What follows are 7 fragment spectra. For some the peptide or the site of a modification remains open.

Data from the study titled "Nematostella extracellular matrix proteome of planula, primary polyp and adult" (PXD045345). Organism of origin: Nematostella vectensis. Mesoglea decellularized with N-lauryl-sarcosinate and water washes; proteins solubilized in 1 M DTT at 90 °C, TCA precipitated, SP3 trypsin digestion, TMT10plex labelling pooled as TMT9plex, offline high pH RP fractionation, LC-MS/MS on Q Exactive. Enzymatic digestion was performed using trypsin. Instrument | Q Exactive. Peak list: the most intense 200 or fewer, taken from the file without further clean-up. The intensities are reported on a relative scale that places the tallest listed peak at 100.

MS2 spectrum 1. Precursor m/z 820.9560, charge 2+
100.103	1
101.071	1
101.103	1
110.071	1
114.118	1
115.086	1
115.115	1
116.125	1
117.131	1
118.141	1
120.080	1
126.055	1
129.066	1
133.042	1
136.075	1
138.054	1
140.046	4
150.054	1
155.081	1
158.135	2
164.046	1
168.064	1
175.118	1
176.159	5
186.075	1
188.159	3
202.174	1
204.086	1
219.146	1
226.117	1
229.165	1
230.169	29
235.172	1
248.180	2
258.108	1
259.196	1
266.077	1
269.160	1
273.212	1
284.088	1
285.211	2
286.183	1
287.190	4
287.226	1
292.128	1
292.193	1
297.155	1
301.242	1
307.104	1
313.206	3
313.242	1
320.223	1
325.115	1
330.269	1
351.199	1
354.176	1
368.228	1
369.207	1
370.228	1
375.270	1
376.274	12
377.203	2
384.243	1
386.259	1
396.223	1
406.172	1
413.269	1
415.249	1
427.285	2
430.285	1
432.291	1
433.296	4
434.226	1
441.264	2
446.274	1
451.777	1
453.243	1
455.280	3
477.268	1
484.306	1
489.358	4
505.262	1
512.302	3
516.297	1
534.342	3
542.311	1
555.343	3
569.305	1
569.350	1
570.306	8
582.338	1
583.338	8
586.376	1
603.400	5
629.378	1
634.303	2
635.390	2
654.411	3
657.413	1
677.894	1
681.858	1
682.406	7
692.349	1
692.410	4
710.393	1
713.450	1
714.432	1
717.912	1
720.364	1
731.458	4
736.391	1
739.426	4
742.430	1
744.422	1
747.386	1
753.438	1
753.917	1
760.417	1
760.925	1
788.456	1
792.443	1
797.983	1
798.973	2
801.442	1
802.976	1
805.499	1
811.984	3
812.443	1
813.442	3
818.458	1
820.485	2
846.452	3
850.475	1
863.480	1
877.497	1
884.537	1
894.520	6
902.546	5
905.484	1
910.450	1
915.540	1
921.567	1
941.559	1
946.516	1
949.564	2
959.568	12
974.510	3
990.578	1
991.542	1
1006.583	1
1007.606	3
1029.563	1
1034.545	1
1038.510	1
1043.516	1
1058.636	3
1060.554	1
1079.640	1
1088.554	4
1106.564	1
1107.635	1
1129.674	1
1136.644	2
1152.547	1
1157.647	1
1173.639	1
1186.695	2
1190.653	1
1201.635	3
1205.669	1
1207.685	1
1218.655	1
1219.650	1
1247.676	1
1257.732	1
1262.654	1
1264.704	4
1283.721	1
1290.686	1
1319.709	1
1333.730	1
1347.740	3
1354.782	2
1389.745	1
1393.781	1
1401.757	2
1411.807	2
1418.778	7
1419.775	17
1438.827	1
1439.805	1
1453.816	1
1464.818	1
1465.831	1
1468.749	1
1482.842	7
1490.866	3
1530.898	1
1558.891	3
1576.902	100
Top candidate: [+229.1629]-M[+15.9949]GAEIYQNLK[+229.1629] (prob. 0.90)
Fragment annotation: 101.071 -> imm Q; 136.075 -> imm Y; 230.169 -> intact tag; 370.228 -> b2-64; 376.274 -> y1; 377.203 -> b1; 434.226 -> b2; 441.264 -> b3-64; 477.268 -> a3; 489.358 -> y2; 505.262 -> b3; 570.306 -> b4-64; 586.376 -> y3-17; 603.400 -> y3; 634.303 -> b4; 713.450 -> y4-18; 714.432 -> y4-17; 731.458 -> y4; 747.386 -> b5; 812.443 -> precursor-17(2+); 846.452 -> b6-64; 877.497 -> y5-17; 894.520 -> y5; 910.450 -> b6; 974.510 -> b7-64; 990.578 -> y6-17; 1007.606 -> y6; 1038.510 -> b7; 1088.554 -> b8-64; 1136.644 -> y7; 1152.547 -> b8; 1190.653 -> y8-17; 1201.635 -> b9-64; 1207.685 -> y8; 1247.676 -> y9-17; 1264.704 -> y9

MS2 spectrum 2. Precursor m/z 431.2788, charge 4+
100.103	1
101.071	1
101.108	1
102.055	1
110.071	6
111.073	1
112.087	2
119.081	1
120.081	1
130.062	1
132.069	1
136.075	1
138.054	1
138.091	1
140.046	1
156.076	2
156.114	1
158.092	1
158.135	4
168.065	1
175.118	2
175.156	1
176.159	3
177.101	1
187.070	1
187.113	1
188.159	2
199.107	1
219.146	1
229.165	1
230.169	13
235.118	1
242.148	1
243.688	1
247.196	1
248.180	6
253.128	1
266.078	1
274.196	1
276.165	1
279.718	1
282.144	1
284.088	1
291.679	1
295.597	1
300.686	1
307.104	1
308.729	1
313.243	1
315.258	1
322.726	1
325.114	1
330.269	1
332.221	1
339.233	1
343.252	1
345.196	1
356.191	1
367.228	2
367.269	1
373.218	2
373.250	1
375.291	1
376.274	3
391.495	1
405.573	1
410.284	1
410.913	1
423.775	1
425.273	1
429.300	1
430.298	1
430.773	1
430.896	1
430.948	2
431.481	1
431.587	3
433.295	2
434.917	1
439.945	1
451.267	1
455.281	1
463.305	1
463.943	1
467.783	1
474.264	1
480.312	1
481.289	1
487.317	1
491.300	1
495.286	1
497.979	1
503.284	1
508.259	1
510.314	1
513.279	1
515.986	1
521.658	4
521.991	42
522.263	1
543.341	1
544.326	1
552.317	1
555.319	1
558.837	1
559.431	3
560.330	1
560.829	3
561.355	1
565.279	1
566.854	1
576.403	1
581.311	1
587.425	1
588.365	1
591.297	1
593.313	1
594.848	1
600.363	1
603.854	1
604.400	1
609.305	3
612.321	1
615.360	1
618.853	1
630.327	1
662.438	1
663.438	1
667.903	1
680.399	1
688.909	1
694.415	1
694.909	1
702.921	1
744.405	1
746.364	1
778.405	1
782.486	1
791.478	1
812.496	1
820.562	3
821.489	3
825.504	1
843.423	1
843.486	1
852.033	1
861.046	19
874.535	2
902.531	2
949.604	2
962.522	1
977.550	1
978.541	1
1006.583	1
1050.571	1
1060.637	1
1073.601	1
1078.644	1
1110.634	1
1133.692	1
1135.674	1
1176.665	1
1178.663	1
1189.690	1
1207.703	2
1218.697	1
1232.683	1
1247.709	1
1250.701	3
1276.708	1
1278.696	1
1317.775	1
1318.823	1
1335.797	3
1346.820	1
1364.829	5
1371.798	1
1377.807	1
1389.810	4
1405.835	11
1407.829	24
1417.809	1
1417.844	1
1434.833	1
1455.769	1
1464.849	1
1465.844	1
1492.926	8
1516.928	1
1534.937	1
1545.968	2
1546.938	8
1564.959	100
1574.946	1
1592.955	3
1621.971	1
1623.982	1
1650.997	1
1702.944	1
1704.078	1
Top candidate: [+229.1629]-K[+229.1629]GEESK[+229.1629]K[+229.1629] (prob. 0.90)
Fragment annotation: 102.055 -> imm E; 230.169 -> intact tag; 322.726 -> b2(2+); 367.269 -> y2(2+); 376.274 -> y1; 495.286 -> b5(2+); 559.431 -> a1; 587.425 -> b1; 820.562 -> y3; 874.535 -> a4; 902.531 -> b4; 949.604 -> y4; 1060.637 -> y5-18; 1078.644 -> y5; 1135.674 -> y6; 1318.823 -> a6; 1346.820 -> b6

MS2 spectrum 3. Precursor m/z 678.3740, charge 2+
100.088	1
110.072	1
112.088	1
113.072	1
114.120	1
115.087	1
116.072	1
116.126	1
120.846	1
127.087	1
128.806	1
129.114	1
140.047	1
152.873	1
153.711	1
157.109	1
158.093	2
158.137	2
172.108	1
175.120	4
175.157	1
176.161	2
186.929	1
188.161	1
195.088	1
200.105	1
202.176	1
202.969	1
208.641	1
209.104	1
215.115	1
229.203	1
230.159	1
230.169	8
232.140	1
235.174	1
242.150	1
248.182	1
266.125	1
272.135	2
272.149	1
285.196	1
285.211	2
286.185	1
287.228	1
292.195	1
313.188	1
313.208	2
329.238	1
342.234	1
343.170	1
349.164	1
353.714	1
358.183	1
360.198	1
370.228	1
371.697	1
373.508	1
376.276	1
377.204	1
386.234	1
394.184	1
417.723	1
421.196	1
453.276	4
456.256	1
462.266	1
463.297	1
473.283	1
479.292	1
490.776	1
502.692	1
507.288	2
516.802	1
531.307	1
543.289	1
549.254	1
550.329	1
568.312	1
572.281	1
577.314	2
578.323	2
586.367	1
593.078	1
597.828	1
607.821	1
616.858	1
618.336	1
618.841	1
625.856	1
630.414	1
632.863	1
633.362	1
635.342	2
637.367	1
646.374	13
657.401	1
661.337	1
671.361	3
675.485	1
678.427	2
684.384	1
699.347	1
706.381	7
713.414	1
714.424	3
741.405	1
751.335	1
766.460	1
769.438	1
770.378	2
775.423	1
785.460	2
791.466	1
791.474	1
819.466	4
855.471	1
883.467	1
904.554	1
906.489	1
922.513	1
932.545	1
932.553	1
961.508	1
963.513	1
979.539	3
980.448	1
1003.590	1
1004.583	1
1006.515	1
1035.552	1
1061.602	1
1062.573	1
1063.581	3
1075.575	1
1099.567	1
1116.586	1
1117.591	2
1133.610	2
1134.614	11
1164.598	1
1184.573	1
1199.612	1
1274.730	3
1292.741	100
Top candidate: [+229.1629]-M[+15.9949]GHAGAIIAGGR (prob. 0.90)
Fragment annotation: 110.072 -> imm H; 112.088 -> imm R-17; 129.114 -> imm R; 157.109 -> y1-18; 158.093 -> y1-17; 175.120 -> y1; 215.115 -> y2-17; 230.169 -> intact tag; 232.140 -> y2; 272.135 -> y3-17; 343.170 -> y4-17; 360.198 -> y4; 370.228 -> b2-64; 377.204 -> b1; 456.256 -> y5-17; 473.283 -> y5; 507.288 -> b3-64; 543.289 -> a3; 578.323 -> b4-64; 586.367 -> y6; 635.342 -> b5-64; 646.374 -> precursor-64(2+); 657.401 -> y7; 699.347 -> b5; 706.381 -> b6-64; 714.424 -> y8; 770.378 -> b6; 785.460 -> y9; 819.466 -> b7-64; 855.471 -> a7; 883.467 -> b7; 922.513 -> y10; 932.545 -> b8-64; 979.539 -> y11; 1003.590 -> b9-64

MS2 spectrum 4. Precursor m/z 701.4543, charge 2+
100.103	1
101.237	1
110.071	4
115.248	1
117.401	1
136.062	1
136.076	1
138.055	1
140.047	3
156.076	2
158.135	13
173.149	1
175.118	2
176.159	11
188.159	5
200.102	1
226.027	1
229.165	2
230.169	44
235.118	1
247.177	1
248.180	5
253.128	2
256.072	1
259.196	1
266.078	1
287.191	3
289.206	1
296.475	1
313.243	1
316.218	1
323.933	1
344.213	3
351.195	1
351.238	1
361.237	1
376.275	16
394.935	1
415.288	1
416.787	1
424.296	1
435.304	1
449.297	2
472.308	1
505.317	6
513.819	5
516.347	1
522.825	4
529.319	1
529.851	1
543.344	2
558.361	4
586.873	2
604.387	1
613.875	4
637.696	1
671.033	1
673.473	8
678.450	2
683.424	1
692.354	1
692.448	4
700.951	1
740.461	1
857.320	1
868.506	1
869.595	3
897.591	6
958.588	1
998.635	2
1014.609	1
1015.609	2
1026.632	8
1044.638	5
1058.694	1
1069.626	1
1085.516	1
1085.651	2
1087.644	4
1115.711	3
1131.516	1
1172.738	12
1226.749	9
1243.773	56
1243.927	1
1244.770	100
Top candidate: [+229.1629]-GGK[+229.1629]PVEK[+229.1629] (prob. 0.70)
Fragment annotation: 230.169 -> intact tag; 259.196 -> a1; 287.191 -> b1; 316.218 -> a2; 344.213 -> b2; 376.275 -> y1; 449.297 -> b5(2+); 505.317 -> y2; 513.819 -> b6(2+); 529.851 -> y5(2+); 558.361 -> y6(2+); 604.387 -> y3; 673.473 -> a3; 683.424 -> y4-18; 692.448 -> precursor-18(2+); 869.595 -> a5; 897.591 -> b5; 998.635 -> a6; 1026.632 -> b6; 1058.694 -> y5; 1115.711 -> y6

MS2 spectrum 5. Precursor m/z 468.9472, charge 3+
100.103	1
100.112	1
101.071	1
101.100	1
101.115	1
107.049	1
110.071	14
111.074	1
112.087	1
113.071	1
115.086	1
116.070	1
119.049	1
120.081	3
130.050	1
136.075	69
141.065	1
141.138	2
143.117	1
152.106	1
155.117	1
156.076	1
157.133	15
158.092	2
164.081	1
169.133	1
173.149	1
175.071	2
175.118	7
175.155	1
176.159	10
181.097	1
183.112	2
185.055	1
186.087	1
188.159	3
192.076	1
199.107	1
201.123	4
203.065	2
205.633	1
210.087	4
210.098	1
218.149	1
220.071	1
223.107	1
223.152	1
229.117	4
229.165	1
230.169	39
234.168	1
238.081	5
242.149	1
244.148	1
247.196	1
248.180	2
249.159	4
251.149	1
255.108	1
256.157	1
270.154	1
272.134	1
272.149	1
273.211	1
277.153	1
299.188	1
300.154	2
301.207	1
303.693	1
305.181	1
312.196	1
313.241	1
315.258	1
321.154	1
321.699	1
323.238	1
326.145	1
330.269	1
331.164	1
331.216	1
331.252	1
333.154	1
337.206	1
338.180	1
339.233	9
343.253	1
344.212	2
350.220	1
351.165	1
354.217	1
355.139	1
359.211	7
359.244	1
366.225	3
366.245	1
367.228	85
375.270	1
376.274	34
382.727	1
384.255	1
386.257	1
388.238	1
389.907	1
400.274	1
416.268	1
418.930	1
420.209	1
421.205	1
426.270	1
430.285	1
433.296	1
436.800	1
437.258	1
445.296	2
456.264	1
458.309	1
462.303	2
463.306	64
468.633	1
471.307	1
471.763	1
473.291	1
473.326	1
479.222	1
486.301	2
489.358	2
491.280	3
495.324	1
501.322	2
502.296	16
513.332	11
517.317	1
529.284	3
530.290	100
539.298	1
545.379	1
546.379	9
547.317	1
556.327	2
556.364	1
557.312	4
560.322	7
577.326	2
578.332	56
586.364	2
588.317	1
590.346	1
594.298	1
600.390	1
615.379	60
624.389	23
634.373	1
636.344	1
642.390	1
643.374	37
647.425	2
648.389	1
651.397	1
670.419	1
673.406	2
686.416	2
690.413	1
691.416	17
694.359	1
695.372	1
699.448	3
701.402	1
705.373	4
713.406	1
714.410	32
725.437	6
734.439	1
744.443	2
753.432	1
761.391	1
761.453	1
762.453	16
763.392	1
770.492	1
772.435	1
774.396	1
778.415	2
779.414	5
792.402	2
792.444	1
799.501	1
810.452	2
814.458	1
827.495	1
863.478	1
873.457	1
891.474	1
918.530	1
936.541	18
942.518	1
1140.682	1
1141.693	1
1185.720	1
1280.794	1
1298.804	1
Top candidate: [+229.1629]-HYIALDSK[+229.1629] (prob. 0.99)
Fragment annotation: 110.071 -> imm H; 111.074 -> imm H isotope; 136.075 -> imm Y; 175.071 -> internal DS-28; 185.055 -> internal DS-18; 201.123 -> internal LD-28; 203.065 -> internal DS; 223.152 -> y2-18(2+); 229.117 -> internal LD; 230.169 -> intact tag; 249.159 -> internal YI-28; 277.153 -> internal YI; 300.154 -> internal ALD; 337.206 -> y4-18(2+); 339.233 -> a1; 359.244 -> y1-17; 367.228 -> b1; 376.274 -> y1; 445.296 -> y2-18; 463.306 -> y2; 471.763 -> b6(2+); 502.296 -> a2; 530.290 -> b2; 560.322 -> y3-18; 578.332 -> y3; 615.379 -> a3; 643.374 -> b3; 673.406 -> y4-18; 686.416 -> a4; 691.416 -> y4; 714.410 -> b4; 744.443 -> y5-18; 762.453 -> y5; 799.501 -> a5; 827.495 -> b5; 942.518 -> b6

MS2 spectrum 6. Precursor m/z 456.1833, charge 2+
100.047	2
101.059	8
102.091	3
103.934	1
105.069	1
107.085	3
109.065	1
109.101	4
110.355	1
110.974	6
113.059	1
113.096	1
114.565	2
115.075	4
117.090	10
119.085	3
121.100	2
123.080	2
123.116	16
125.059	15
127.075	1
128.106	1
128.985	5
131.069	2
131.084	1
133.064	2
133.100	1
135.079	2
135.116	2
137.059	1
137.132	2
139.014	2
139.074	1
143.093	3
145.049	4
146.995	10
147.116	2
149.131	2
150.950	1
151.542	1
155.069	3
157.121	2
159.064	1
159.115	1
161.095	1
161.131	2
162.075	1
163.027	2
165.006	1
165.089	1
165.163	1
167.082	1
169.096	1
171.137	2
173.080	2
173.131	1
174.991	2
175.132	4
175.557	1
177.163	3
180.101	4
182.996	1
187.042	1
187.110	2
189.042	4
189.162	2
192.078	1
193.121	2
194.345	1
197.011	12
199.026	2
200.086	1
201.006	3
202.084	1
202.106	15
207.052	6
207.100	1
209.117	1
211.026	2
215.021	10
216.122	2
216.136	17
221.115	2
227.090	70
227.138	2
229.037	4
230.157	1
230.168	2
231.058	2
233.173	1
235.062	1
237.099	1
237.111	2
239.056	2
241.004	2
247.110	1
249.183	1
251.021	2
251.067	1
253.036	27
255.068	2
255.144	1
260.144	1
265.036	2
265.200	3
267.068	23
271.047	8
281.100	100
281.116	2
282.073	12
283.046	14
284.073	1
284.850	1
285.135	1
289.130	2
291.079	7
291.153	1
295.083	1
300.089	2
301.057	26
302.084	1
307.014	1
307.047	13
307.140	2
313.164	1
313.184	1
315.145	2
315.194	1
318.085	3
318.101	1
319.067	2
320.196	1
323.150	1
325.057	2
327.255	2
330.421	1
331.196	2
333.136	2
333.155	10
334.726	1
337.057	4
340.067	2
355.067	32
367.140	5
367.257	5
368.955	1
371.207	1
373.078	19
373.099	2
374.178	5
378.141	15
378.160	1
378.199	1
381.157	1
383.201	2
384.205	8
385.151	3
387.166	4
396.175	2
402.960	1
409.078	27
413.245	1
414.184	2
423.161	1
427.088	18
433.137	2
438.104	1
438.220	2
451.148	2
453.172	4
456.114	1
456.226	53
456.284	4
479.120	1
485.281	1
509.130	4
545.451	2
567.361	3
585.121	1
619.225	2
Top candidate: none found

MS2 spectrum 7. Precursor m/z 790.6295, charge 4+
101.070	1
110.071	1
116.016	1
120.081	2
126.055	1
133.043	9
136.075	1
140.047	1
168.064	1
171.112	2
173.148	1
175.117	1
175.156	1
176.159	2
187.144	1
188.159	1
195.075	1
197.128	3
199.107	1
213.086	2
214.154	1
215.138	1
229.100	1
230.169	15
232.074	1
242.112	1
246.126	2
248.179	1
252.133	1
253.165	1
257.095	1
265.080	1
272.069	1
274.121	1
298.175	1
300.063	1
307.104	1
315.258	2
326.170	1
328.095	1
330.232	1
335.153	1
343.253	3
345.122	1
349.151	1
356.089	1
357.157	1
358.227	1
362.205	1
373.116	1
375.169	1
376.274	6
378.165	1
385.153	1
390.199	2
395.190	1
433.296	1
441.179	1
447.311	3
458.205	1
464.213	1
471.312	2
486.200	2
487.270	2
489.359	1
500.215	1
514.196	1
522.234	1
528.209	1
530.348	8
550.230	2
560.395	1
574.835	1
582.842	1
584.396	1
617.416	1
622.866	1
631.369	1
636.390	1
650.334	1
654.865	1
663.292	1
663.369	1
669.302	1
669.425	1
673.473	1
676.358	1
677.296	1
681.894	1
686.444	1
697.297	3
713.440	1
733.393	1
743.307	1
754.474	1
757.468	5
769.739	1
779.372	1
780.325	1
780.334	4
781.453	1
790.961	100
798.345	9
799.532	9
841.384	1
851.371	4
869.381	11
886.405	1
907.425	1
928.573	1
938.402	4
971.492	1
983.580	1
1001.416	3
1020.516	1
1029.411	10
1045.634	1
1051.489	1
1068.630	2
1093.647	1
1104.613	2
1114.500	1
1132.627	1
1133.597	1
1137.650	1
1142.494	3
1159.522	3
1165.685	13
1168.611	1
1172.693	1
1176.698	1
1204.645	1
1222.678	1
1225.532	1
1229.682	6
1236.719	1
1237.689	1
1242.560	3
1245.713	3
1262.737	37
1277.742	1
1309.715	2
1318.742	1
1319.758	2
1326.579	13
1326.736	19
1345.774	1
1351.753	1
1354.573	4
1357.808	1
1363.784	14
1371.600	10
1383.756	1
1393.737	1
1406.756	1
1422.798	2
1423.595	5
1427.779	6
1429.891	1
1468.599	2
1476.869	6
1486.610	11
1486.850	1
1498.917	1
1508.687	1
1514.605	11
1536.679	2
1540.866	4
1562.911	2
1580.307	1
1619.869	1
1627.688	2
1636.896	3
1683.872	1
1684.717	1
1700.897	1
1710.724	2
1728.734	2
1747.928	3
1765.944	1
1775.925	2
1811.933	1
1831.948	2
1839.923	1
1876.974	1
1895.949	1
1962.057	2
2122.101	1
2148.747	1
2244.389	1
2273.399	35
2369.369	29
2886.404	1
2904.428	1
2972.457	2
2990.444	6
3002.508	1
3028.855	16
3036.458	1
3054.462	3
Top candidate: unknown